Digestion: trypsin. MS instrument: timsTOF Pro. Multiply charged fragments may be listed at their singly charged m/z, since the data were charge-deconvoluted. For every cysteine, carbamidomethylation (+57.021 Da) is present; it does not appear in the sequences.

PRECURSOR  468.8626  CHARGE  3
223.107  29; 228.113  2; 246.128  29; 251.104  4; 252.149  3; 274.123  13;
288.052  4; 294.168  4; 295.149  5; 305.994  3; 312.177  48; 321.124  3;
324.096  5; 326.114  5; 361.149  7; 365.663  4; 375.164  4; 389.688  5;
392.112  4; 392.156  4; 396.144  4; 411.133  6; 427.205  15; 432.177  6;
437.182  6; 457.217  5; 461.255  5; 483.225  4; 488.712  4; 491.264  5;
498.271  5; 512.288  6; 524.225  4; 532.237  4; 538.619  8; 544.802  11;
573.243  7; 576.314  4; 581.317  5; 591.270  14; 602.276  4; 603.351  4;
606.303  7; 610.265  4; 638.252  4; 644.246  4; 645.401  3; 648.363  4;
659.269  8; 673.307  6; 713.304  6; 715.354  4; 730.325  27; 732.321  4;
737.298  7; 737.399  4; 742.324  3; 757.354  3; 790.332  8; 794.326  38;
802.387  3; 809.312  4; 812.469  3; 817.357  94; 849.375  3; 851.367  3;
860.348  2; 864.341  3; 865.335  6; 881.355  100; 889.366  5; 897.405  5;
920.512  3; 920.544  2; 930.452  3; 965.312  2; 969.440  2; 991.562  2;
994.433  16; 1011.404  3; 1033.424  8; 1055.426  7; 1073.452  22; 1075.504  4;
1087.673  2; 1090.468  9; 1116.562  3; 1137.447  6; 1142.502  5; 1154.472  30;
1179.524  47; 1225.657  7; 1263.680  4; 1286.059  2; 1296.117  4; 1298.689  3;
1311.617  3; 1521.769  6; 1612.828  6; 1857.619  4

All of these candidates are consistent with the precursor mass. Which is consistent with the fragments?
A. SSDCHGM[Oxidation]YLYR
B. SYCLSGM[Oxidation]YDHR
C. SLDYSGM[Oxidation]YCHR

B
Matched fragment ions of the b and y series: 1 for A, 11 for B and 2 for C.

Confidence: very high, 99%
Ion assignments:
223.11 a2
251.10 b2
294.17 y2-18
295.15 y2-17
312.18 y2
411.13 b3
427.21 y3
432.18 y7-18^2+
437.18 int(YCL)
488.71 y8-18^2+
524.23 b4
573.24 y4-17
659.27 y10^2+
673.31 y5-64
730.33 y6-64
737.30 y5
794.33 y6
817.36 y7-64
864.34 y7-17
881.36 y7
994.43 y8
1090.47 y9-64
1137.45 y9-17
1154.47 y9